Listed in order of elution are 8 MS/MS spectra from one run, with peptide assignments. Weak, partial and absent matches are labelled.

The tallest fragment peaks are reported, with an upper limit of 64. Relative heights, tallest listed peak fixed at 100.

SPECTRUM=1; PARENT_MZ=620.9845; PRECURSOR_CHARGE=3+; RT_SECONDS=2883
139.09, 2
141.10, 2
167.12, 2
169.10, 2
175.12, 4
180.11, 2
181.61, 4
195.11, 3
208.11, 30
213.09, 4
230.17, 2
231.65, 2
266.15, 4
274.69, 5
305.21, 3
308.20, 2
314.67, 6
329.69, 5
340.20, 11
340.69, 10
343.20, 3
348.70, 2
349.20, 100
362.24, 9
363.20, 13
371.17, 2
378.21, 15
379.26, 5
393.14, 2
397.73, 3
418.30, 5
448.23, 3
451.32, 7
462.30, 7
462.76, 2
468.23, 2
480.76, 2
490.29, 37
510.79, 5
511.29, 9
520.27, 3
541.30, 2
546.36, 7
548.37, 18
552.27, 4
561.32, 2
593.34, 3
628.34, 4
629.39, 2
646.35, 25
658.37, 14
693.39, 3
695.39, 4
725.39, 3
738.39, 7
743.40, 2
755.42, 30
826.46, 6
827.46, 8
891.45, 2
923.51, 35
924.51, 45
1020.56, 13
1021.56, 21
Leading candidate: [TMTpro]-GQSS[Phospho]PPPAPPIC[Carbamidomethyl]LR, highly likely, 85% or [TMTpro]-GQS[Phospho]SPPPAPPIC[Carbamidomethyl]LR, less likely, 15%
Localization is not certain.
Share of listed intensity explained: 39%; Cleavages seen: 10 of 13; Order not fixed by the main ion series: S3-P5, C12-L13
Marked peaks (best match):
b(2): 490.29
y(8): 923.51
y(6): 755.42
b(4)-H3PO4: 646.35
y(6)^2+: 378.21
y(5): 658.37
y(9): 1020.56
b(1): 362.24
y(6)-NH3: 738.39
a(2): 462.30
y(7): 826.46
y(9)^2+: 510.79
y(5)^2+: 329.69
int PPA: 266.15
y(1): 175.12
tag ion: 305.21
y(3): 448.23
y(4): 561.32
int PPIC[Carbamidomethyl]: 468.23
int PIC[Carbamidomethyl]: 371.17
int PPI: 308.20
b(5)-H3PO4: 743.40

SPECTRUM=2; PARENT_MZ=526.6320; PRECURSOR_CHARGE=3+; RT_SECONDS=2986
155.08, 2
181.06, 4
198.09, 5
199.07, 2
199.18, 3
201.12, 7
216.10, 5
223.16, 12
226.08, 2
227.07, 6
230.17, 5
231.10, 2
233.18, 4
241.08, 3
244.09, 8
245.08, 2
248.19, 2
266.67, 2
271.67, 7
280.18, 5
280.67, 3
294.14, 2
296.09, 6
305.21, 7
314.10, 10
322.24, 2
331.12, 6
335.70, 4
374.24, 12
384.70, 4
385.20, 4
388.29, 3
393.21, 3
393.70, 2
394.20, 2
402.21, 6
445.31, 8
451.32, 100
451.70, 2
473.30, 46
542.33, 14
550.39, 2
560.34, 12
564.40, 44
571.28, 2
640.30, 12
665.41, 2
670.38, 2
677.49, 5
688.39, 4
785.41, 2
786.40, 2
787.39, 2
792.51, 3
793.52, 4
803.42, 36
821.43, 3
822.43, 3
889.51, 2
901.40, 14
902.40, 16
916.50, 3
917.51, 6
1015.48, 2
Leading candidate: [TMTpro]-S[Phospho]VSQDLIK[TMTpro], almost certain, 99%
Share of listed intensity explained: 63%; Cleavages seen: 5 of 7; Order not fixed by the main ion series: S1-V2, S3-Q4
Marked peaks:
y(1): 451.32
b(2)-H3PO4: 473.30
y(2): 564.40
b(5)-H3PO4: 803.42
b(5) isotope: 902.40
b(5): 901.40
b(3)-H2O: 640.30
b(3)-H3PO4: 560.34
int QD: 244.09
tag ion: 305.21
int SQD: 331.12
int SQ-H2O: 198.09
int SQ: 216.10
y(3): 677.49
b(4)-H3PO4: 688.39
y(4): 792.51
b(6)-H3PO4: 916.50
b(2): 571.28

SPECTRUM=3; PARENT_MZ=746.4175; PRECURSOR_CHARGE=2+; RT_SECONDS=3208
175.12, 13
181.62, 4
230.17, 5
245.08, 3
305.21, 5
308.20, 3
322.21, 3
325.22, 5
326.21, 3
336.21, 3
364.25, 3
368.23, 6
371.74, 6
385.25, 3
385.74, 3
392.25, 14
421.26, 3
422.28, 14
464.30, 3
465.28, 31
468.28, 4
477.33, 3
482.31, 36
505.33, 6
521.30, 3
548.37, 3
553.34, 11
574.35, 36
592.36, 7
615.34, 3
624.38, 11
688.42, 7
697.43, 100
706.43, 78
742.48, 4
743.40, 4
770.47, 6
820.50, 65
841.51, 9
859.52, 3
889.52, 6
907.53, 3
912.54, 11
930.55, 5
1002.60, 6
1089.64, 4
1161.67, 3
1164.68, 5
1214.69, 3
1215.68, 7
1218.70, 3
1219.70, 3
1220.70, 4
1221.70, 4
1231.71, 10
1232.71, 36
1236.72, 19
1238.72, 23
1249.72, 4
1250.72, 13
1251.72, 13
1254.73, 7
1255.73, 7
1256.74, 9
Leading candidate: [TMTpro]-SLS[Phospho]PVAAPPLR, almost certain, 99%
Share of listed intensity explained: 52%; Cleavages seen: 8 of 10; Order not fixed by the main ion series: P4-V5, P9-L10
Marked peaks:
precursor-H3PO4^2+: 697.43
y(8): 820.50
y(4): 482.31
b(3)-H3PO4: 574.35
y(4)-NH3: 465.28
b(1): 392.25
y(1): 175.12
y(5): 553.34
b(7)-H3PO4: 912.54
y(6): 624.38
b(6)-H3PO4: 841.51
y(3)-NH3: 368.23
y(10)-H3PO4: 1002.60
y(9)-H3PO4: 889.52
b(2): 505.33
b(5)-H3PO4: 770.47
tag ion: 305.21
a(2): 477.33
int PPL: 308.20
y(4)-H2O: 464.30
y(3): 385.25
a(1): 364.25

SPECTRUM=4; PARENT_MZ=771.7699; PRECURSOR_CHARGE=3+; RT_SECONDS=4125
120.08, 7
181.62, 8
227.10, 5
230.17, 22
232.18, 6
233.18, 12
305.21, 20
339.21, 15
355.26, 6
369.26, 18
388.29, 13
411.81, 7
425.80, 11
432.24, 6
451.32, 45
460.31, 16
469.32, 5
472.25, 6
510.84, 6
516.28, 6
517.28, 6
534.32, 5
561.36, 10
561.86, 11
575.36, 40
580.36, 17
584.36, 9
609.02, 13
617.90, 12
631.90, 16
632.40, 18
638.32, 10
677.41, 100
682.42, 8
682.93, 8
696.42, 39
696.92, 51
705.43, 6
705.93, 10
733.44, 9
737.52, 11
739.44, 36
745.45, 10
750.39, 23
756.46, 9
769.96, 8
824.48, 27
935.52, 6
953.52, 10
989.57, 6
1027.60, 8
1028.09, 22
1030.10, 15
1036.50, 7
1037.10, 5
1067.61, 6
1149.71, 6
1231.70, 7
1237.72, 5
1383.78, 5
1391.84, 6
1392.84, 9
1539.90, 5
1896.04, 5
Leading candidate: [TMTpro]-K[TMTpro]IS[Phospho]TEIEFPEK[TMTpro], more likely than not, 70% or [TMTpro]-K[TMTpro]IST[Phospho]EIEFPEK[TMTpro], less likely, 30%
Localization is not certain.
Marked peaks (best match):
y(3): 677.41
b(7)-H3PO4^2+ isotope: 696.92
y(1): 451.32
b(5)-H3PO4^2+: 575.36
b(7)-H3PO4^2+: 696.42
y(4): 824.48
tag ion: 305.21
b(6)-H3PO4^2+ isotope: 632.40
b(1)^2+: 369.26
y(2): 580.36
b(3)-H3PO4^2+: 460.31
b(6)-H3PO4^2+: 631.90
y(3)^2+: 339.21
b(2)^2+: 425.80
b(1): 737.52
y(5): 953.52
b(7)-H3PO4 isotope: 1392.84
b(8)-H3PO4^2+: 769.96
immonium F: 120.08
b(7)-H3PO4: 1391.84
b(4)-H3PO4^2+: 510.84
b(5)-H3PO4: 1149.71
y(5)-H2O: 935.52
int PE: 227.10

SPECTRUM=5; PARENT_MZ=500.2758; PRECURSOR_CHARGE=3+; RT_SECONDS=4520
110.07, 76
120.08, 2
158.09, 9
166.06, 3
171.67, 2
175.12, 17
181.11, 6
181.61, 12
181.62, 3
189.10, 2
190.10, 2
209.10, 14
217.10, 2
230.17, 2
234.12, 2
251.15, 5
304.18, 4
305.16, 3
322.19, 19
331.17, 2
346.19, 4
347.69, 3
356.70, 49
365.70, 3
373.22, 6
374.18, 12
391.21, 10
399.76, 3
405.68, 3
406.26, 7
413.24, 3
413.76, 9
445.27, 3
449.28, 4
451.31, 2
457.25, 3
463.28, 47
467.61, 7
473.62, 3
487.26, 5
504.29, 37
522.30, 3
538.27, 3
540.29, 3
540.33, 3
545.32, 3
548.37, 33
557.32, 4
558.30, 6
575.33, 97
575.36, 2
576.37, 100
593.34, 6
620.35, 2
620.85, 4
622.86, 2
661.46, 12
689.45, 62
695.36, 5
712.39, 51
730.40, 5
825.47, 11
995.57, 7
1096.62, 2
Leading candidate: [TMTpro]-TGLLHALS[Phospho]FR, almost certain, 99%
Share of listed intensity explained: 85%; Cleavages seen: 8 of 9; Order not fixed by the main ion series: L7-S8
Marked peaks:
b(3): 576.37
y(5)-H3PO4: 575.33
immonium H: 110.07
b(4): 689.45
y(6)-H3PO4: 712.39
y(6)-H3PO4^2+: 356.70
b(2): 463.28
y(4)-H3PO4: 504.29
a(3): 548.37
y(2): 322.19
y(1): 175.12
int HA: 209.10
a(4): 661.46
y(7)-H3PO4: 825.47
y(3)-H3PO4: 391.21
b(5)^2+: 413.76
y(1)-NH3: 158.09
b(1): 406.26
y(9)-H3PO4: 995.57
precursor-H3PO4^3+: 467.61
int HA-CO: 181.11
int LH: 251.15
y(2)-H2O: 304.18
b(6)^2+: 449.28
y(7)-H3PO4^2+: 413.24
y(6)^2+: 405.68
b(8)-H3PO4^2+: 540.33
y(2)-NH3: 305.16
b(2)-H2O: 445.27
y(9)-H2O^2+: 538.27
immonium F: 120.08

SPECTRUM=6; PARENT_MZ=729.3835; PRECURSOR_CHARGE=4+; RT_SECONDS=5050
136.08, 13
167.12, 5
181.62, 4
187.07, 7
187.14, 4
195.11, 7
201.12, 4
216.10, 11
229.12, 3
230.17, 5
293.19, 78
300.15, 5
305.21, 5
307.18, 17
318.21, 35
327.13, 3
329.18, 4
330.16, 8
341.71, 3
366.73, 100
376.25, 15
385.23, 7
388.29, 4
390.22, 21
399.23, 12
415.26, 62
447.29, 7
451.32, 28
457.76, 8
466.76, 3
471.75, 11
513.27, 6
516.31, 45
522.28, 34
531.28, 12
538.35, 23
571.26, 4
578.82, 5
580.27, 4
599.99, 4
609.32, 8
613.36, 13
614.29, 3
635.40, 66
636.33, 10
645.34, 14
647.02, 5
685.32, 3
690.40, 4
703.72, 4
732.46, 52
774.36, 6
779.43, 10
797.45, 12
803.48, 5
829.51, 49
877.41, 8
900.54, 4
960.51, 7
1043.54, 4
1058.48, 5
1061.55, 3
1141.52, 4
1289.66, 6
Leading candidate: [TMTpro]-AAS[Phospho]PPSYTLDLGESQLAPPPSK[TMTpro], almost certain, 99%
Share of listed intensity explained: 66%; Cleavages seen: 10 of 21; Order not fixed by the main ion series: P4-Y7, T8-L16
Marked peaks:
y(4)^2+: 366.73
y(3): 635.40
y(5)^2+: 415.26
y(4): 732.46
y(5): 829.51
b(3)-H3PO4: 516.31
y(3)^2+: 318.21
y(1): 451.32
y(2): 538.35
b(1): 376.25
b(4)-H3PO4: 613.36
immonium Y: 136.08
b(6)-H3PO4: 797.45
int SQ: 216.10
int TLD: 330.16
b(6)-H2O: 877.41
int PP: 195.11
b(2): 447.29
b(7)-H3PO4: 960.51
int GE: 187.07
b(10)-H3PO4: 1289.66
tag ion: 305.21
int PP-CO: 167.12
int LGE: 300.15
b(7): 1058.48
b(8)-H2O: 1141.52
int LD-CO: 201.12
y(6): 900.54
int SQL: 329.18
int LD: 229.12
b(3): 614.29
b(8)-H3PO4: 1061.55

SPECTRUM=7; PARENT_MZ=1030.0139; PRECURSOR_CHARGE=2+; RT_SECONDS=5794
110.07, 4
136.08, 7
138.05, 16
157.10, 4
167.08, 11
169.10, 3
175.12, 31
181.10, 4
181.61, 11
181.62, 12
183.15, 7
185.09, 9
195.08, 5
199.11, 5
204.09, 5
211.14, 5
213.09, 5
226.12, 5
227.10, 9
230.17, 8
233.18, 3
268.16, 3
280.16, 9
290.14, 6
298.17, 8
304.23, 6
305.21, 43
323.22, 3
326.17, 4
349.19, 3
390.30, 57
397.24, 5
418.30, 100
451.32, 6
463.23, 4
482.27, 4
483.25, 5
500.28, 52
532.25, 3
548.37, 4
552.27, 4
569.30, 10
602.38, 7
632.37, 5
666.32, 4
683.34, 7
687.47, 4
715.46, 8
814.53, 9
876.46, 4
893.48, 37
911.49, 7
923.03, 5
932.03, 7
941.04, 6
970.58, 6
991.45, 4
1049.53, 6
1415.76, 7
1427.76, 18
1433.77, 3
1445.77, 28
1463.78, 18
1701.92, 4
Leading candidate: [TMTpro]-IPSIVSS[Phospho]PLNS[Phospho]PLDR, more likely than not, 80% or [TMTpro]-IPSIVS[Phospho]SPLNS[Phospho]PLDR, less likely, 15%
Localization is not certain.
Marked peaks (best match):
b(1): 418.30
a(1): 390.30
y(4): 500.28
tag ion: 305.21
y(8)-H3PO4: 893.48
y(1): 175.12
int PS-H2O: 167.08
y(5)-H3PO4: 569.30
b(5): 814.53
int PSI-H2O: 280.16
int PS: 185.09
b(4): 715.46
int PSI: 298.17
b(3): 602.38
int PL-CO: 183.15
y(6)-H3PO4: 683.34
b(7)-H3PO4: 970.58
y(2): 290.14
int PL: 211.14
y(4)-NH3: 483.25
int PSIV: 397.24
a(4): 687.47
y(8): 991.45
int PLD: 326.17
y(4)-H2O: 482.27
int PS-CO: 157.10

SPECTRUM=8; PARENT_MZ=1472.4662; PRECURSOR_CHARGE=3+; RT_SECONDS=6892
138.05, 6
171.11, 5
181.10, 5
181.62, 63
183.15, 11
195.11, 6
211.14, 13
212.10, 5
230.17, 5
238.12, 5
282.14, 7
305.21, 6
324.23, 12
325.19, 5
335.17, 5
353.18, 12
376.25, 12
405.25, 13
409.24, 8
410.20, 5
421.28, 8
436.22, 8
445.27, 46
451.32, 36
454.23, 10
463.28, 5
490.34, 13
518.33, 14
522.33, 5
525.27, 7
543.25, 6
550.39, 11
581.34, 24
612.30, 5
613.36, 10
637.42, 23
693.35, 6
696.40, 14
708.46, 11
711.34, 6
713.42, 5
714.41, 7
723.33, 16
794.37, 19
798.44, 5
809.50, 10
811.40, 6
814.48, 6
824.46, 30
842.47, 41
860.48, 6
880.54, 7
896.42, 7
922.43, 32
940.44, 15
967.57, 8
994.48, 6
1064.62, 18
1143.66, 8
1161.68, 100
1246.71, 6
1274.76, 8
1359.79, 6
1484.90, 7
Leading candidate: [TMTpro]-AS[Phospho]PATQPPPLLPPSATGPDATVGGPAPTPLLPPSATASVK[TMTpro], highly likely, 90%
Share of listed intensity explained: 72%; Cleavages seen: 15 of 39; Order not fixed by the main ion series: P3-A4, T5-Q6, P7-T28, P29-L30
Marked peaks:
y(9): 1161.68
b(2)-H3PO4: 445.27
b(6)-H3PO4: 842.47
y(1): 451.32
b(6)-H2O: 922.43
y(9)^2+: 581.34
y(3): 637.42
b(5)-H2O: 794.37
y(8): 1064.62
b(6): 940.44
int PPPLL: 518.33
int PL: 211.14
int PPPL: 405.25
b(1): 376.25
int PLL: 324.23
int PPSA: 353.18
int PL-CO: 183.15
y(4): 708.46
y(2): 550.39
y(5): 809.50
int PPSAT: 454.23
b(4)-H3PO4: 613.36
int PTPL: 409.24
int PPLL: 421.28
y(9)-H2O: 1143.66
y(7): 967.57
y(10): 1274.76
b(5)-H3PO4: 714.41
y(6): 880.54
int PPS: 282.14
y(12): 1484.90
int PPSATA: 525.27
b(4): 711.34
b(10)-H3PO4: 1246.71
tag ion: 305.21
b(11)-H3PO4: 1359.79
int PP: 195.11
b(2): 543.25
int PTPLL: 522.33
int GGP: 212.10

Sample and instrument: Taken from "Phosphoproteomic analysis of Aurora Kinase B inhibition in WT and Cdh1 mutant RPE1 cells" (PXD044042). The sample under study is from Homo sapiens. The study asks how inhibition of Aurora kinase B with barasertib changes protein phosphorylation in wild-type and Cdh1 mutant RPE1 cells. Conditions were multiplexed with TMT16 labelling, and phosphopeptides were enriched and analysed; both runs hold the pooled labelled mix. Proteolytic enzyme: trypsin. The instrument in this experiment was Orbitrap Eclipse; ions were fragmented by HCD.